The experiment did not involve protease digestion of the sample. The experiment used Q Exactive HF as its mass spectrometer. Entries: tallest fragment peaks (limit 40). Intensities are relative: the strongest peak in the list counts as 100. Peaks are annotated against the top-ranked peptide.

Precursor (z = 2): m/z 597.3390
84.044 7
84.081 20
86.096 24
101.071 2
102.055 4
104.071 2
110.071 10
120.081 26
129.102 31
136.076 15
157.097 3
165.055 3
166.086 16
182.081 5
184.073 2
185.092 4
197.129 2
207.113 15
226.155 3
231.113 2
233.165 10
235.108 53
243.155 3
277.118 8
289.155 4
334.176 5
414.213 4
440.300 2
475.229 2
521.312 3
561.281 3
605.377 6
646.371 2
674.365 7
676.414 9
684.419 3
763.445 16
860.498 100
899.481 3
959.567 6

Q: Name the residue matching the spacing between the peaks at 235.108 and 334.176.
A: Measured gap 99.068 versus residue mass 99.068: a match to valine (V).

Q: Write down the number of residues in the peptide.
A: 11 amino acid residues.

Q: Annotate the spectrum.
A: y1+ +F at 166.086; y5+ at 605.377; y6+ +A at 676.414; y7+ +S at 763.445; y8+ +P at 860.498; y9+ +V at 959.567; b2+ +YA at 235.108; b3+ +V at 334.176; a2+ at 207.113; int. PS-CO at 157.097; int. PS at 185.092; int. VP at 197.129; int. GLRL at 440.300; immonium L/I at 86.096; immonium F at 120.081; immonium Y at 136.076

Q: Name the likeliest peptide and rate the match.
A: YAVPSAGLRLF, probability 0.99